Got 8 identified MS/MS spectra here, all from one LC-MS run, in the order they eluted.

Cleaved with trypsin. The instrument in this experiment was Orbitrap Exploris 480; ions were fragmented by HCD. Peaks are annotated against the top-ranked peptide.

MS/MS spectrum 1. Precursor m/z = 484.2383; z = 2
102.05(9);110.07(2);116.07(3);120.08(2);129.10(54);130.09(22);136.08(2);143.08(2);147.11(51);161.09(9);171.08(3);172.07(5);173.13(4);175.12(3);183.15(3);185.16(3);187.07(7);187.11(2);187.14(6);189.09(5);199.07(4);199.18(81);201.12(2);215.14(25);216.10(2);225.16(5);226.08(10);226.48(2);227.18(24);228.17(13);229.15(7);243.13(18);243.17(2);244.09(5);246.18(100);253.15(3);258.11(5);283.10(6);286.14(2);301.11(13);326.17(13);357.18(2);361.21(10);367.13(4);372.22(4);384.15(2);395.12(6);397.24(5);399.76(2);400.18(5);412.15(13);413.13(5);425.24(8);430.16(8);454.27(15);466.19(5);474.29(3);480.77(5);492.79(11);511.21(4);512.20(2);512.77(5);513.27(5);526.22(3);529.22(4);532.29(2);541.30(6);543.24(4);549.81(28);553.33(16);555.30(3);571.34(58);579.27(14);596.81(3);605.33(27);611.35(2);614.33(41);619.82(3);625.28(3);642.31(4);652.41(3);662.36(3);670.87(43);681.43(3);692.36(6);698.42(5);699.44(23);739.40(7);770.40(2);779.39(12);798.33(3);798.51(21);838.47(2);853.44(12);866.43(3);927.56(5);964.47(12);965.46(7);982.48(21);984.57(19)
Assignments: 175.12 y1, 466.19 y3, 579.27 y4, 692.36 y5, 779.39 y6, 866.43 y7, 189.09 b2, 171.08 b2-H2O, 258.11 b3-H2O, 161.09 a2
Top hit: TSSIIC(cam)MR
Match probability: 0.90
Other contenders: n/a

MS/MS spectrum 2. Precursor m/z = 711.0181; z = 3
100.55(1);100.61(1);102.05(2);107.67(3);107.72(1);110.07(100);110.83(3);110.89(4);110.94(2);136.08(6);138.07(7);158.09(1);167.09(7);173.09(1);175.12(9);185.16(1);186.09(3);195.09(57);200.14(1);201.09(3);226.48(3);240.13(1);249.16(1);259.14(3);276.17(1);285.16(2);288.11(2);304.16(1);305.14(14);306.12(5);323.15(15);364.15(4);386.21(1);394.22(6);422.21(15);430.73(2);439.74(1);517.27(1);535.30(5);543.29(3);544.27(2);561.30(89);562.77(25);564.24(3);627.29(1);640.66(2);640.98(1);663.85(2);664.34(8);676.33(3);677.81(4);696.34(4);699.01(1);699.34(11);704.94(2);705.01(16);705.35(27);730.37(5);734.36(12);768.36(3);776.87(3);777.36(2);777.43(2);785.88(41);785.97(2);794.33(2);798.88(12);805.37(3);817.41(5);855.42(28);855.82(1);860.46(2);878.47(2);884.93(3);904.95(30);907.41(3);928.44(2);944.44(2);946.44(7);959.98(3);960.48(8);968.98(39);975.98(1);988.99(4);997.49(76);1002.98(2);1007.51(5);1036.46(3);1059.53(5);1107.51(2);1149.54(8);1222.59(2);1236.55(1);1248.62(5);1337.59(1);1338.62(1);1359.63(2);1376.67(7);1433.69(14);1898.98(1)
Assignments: 175.12 y1, 276.17 y2, 561.30 y5, 676.33 y6, 805.37 y7, 562.77 y9²⁺, 627.29 y10²⁺, 677.81 y11²⁺, 734.36 y12²⁺, 798.88 y13²⁺, 855.42 y14²⁺, 904.95 y15²⁺, 968.98 y16²⁺, 997.49 y17²⁺, 195.09 b2, 323.15 b3, 422.21 b4, 535.30 b5, 664.34 b6, 878.47 b8, 439.74 b8²⁺, 1007.51 b9, 663.85 b11²⁺, 785.88 b13²⁺, 884.93 b15²⁺, 928.44 b16²⁺, 158.09 y1-NH3, 259.14 y2-NH3, 543.29 y5-H2O, 544.27 y5-NH3, 944.44 y8-NH3, 1107.51 y9-NH3, 1236.55 y10-NH3, 1337.59 y11-NH3, 959.98 y16-H2O²⁺, 960.48 y16-NH3²⁺, 988.99 y17-NH3²⁺, 305.14 b3-H2O, 306.12 b3-NH3, 860.46 b8-H2O, 430.73 b8-H2O²⁺, 776.87 b13-H2O²⁺, 777.36 b13-NH3²⁺, 167.09 a2, 394.22 a4, 705.01 prec-H2O³⁺, 705.35 prec-NH3³⁺, 186.09 internal GQ, 285.16 internal GQV, 564.24 internal YRED, 102.05 E immonium, 110.07 H immonium, 136.08 Y immonium
Top hit: HGQVLELTEYREDPTSTR
Match probability: 0.99
Other contenders: n/a

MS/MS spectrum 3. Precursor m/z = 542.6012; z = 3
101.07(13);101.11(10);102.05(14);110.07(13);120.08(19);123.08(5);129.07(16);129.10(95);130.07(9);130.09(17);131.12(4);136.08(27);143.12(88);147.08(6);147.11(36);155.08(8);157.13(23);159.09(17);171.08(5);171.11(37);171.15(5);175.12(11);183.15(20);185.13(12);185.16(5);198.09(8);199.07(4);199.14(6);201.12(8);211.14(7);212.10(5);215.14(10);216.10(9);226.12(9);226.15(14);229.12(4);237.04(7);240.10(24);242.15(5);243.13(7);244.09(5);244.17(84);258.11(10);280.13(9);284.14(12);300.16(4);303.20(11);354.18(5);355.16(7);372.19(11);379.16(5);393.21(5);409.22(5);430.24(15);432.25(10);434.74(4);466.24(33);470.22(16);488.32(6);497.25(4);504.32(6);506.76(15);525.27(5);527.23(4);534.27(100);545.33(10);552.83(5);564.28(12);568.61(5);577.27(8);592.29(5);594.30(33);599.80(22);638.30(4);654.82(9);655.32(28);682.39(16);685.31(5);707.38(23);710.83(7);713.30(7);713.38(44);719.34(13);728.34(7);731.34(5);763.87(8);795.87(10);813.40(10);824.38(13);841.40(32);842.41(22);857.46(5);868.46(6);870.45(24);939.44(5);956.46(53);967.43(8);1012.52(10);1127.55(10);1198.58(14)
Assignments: 147.11 y1, 303.20 y3, 432.25 y4, 545.33 y5, 682.39 y6, 868.46 y7, 434.74 y7²⁺, 1012.52 y9, 506.76 y9²⁺, 1127.55 y10, 564.28 y10²⁺, 1198.58 y11, 599.80 y11²⁺, 728.34 y13²⁺, 171.11 b2, 300.16 b3, 129.10 y1-H2O, 130.09 y1-NH3, 654.82 y12-H2O²⁺, 655.32 y12-NH3²⁺, 719.34 y13-H2O²⁺, 731.34 b14-H2O²⁺, 143.12 a2, 813.40 prec²⁺, 244.09 internal ADG, 101.07 Q immonium, 101.11 K immonium, 102.05 E immonium, 110.07 H immonium, 159.09 W immonium
Top hit: AVEQADGSWHIEGVK
Match probability: 0.99
Other contenders: n/a

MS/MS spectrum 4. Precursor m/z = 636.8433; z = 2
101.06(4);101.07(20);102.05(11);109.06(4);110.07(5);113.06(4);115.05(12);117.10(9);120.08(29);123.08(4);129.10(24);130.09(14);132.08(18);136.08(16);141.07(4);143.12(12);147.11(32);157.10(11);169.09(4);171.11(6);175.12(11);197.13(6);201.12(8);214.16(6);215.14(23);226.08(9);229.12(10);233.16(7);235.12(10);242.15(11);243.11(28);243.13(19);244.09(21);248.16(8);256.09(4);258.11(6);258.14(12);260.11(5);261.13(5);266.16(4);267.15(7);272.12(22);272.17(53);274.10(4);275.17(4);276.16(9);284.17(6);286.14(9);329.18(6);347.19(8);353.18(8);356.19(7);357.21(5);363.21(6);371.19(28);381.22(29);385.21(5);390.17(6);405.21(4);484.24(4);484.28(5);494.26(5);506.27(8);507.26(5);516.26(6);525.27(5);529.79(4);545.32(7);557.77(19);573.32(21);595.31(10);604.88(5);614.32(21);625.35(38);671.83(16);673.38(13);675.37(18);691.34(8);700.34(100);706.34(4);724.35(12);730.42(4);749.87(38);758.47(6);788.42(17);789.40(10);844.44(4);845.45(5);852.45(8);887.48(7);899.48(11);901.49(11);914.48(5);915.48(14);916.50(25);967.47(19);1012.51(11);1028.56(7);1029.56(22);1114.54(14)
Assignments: 147.11 y1, 275.17 y2, 675.37 y6, 115.05 b2, 244.09 b3, 129.10 y1-H2O, 130.09 y1-NH3, 258.14 y2-NH3, 329.18 y6-H2O²⁺, 899.48 y8-NH3, 226.08 b3-H2O, 101.07 Q immonium, 102.05 E immonium
Top hit: GGEIQLTDALQK
Match probability: 0.90
Other contenders: n/a
Likely also present: IEQLYPFPHK/2 at m/z 636.34, with 243.13 b2, 284.17 y2, 371.19 b3, 381.22 y3, 484.28 b4, 625.35 y5, 901.49 y7

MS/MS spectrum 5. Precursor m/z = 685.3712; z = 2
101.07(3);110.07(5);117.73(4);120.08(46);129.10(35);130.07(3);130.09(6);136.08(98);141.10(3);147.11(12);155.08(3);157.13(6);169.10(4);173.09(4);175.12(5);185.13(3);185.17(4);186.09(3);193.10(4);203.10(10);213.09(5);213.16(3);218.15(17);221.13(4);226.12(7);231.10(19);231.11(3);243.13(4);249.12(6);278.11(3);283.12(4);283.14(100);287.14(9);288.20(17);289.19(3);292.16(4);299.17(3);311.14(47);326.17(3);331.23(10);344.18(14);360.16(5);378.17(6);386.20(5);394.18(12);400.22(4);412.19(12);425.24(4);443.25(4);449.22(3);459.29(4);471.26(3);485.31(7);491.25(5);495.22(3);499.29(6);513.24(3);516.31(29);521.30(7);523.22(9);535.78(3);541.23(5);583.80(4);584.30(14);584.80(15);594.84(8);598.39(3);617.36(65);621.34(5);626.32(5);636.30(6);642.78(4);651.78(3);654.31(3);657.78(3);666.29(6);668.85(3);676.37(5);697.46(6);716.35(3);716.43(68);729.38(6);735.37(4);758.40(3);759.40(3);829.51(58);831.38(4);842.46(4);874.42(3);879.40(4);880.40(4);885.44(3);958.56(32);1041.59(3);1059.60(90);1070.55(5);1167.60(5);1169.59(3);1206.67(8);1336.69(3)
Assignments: 147.11 y1, 218.15 y2, 331.23 y3, 459.29 y4, 516.31 y5, 617.36 y6, 716.43 y7, 829.51 y8, 958.56 y9, 1059.60 y10, 1206.67 y11, 311.14 b2, 412.19 b3, 541.23 b4, 654.31 b5, 129.10 y1-H2O, 130.09 y1-NH3, 499.29 y5-NH3, 1041.59 y10-H2O, 521.30 y10-H2O²⁺, 594.84 y11-H2O²⁺, 394.18 b3-H2O, 523.22 b4-H2O, 636.30 b5-H2O, 735.37 b6-H2O, 283.14 a2, 513.24 a4, 626.32 a5, 676.37 prec-H2O²⁺, 157.13 internal IA-CO, 185.13 internal IA, 185.17 internal LV-CO, 186.09 internal GQ, 203.10 internal TE-CO, 213.09 internal TE-H2O, 213.16 internal LV, 221.13 internal FT-CO, 231.10 internal TE, 231.11 internal FT-H2O, 243.13 internal EL, 249.12 internal FT, 287.14 internal TGQ, 299.17 internal GQI, 326.17 internal TEL-H2O, 344.18 internal TEL, 360.16 internal FTE-H2O, 378.17 internal FTE, 386.20 internal VTGQ, 400.22 internal TGQI, 443.25 internal TELV, 491.25 internal FTEL, 101.07 Q immonium, 120.08 F immonium, 136.08 Y immonium
Top hit: YFTELVTGQIAK
Match probability: 0.99
Other contenders: n/a

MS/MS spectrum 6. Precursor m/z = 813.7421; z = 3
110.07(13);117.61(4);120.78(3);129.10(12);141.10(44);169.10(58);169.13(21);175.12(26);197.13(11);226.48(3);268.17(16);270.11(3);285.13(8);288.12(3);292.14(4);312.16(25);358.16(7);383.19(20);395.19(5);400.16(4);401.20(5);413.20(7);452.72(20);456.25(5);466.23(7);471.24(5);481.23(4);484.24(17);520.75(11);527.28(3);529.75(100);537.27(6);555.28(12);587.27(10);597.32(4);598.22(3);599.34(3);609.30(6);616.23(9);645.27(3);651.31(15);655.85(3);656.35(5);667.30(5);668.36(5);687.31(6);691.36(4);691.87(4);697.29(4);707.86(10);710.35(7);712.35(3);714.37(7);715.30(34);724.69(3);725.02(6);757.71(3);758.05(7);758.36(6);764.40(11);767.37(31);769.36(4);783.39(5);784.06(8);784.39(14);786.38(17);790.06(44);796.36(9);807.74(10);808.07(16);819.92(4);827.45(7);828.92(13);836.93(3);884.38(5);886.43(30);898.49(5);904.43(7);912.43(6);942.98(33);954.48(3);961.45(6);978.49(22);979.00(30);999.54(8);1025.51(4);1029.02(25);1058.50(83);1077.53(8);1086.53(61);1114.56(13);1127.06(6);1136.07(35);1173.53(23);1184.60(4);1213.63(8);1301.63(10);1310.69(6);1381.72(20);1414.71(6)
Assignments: 175.12 y1, 609.30 y5, 710.35 y6, 767.37 y7, 904.43 y8, 452.72 y8²⁺, 961.45 y9, 481.23 y9²⁺, 1058.50 y10, 529.75 y10²⁺, 1173.53 y11, 587.27 y11²⁺, 1301.63 y12, 651.31 y12²⁺, 1414.71 y13, 707.86 y13²⁺, 764.40 y14²⁺, 828.92 y15²⁺, 886.43 y16²⁺, 942.98 y17²⁺, 978.49 y18²⁺, 1029.02 y19²⁺, 1086.53 y20²⁺, 724.69 y20³⁺, 1136.07 y21²⁺, 757.71 y21³⁺, 1184.60 y22²⁺, 790.06 y22³⁺, 169.10 b2, 268.17 b3, 383.19 b4, 484.24 b5, 555.28 b6, 668.36 b7, 783.39 b8, 912.43 b9, 1025.51 b10, 1381.72 b13, 691.36 b13²⁺, 836.93 b16²⁺, 520.75 y10-H2O²⁺, 819.92 y15-H2O²⁺, 1077.53 y20-H2O²⁺, 1127.06 y21-H2O²⁺, 466.23 b5-H2O, 537.27 b6-H2O, 141.10 a2, 456.25 a5, 527.28 a6, 807.74 prec-H2O³⁺, 808.07 prec-NH3³⁺, 169.13 internal PV-CO, 197.13 internal PV, 270.11 internal DPG, 288.12 internal DTA, 292.14 internal PGH, 312.16 internal PVD, 358.16 internal IDE, 401.20 internal DTAI, 413.20 internal PVDT, 471.24 internal IDEL, 597.32 internal PVDTAI, 110.07 H immonium, 691.87 b13²⁺+i, 725.02 y20³⁺+i, 758.05 y21³⁺+i, 979.00 y18²⁺+i
Top hit: APVDTAIDELLKDPGHGTGVYDR
Match probability: 0.99
Other contenders: n/a

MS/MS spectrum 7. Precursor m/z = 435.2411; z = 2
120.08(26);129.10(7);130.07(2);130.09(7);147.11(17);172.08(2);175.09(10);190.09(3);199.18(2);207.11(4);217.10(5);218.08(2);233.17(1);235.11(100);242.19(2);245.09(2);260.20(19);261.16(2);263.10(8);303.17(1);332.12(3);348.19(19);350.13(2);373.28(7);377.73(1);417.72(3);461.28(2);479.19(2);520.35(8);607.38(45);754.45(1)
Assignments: 147.11 y1, 260.20 y2, 373.28 y3, 520.35 y4, 607.38 y5, 754.45 y6, 377.73 y6²⁺, 263.10 b2, 350.13 b3, 129.10 y1-H2O, 130.09 y1-NH3, 242.19 y2-H2O, 245.09 b2-H2O, 332.12 b3-H2O, 479.19 b4-H2O, 235.11 a2, 233.17 internal FI-CO, 261.16 internal FI, 348.19 internal SFI, 461.28 internal SFII, 120.08 F immonium
Top hit: DFSFIIK
Match probability: 0.99
Other contenders: n/a

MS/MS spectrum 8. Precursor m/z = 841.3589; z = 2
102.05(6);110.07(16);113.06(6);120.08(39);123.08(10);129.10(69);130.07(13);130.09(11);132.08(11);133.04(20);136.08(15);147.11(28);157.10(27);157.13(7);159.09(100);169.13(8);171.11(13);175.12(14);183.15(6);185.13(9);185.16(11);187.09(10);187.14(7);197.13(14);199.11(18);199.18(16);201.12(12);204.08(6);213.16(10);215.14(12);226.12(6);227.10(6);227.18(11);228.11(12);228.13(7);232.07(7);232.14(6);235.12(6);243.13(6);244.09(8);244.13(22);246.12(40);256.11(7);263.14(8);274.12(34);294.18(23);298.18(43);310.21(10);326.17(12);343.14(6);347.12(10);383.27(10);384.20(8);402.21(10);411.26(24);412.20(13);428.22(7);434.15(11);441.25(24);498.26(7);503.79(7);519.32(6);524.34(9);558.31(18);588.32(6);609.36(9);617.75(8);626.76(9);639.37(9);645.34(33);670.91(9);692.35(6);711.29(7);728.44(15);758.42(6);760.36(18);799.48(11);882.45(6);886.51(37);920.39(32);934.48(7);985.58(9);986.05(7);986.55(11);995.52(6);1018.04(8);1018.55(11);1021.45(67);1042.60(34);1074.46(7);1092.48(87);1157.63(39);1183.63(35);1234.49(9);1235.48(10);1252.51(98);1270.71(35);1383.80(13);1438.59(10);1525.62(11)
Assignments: 147.11 y1, 294.18 y2, 441.25 y3, 588.32 y4, 645.34 y5, 760.36 y6, 920.39 y7, 1021.45 y8, 1092.48 y9, 1252.51 y10, 626.76 y10²⁺, 1438.59 y11, 1525.62 y12, 157.10 b2, 244.13 b3, 130.09 y1-NH3, 1074.46 y9-H2O, 1235.48 y10-NH3, 617.75 y10-H2O²⁺, 711.29 y11-NH3²⁺, 226.12 b3-H2O, 412.20 b4-H2O, 129.10 a2, 204.08 internal C(cam)A-CO, 232.07 internal C(cam)A, 246.12 internal SW-CO, 256.11 internal SW-H2O, 274.12 internal SW, 347.12 internal WC(cam), 434.15 internal SWC(cam), 120.08 F immonium, 133.04 C(cam) immonium, 159.09 W immonium
Top hit: GVSWC(cam)ATC(cam)DGFFFK
Match probability: 0.99
Other contenders: n/a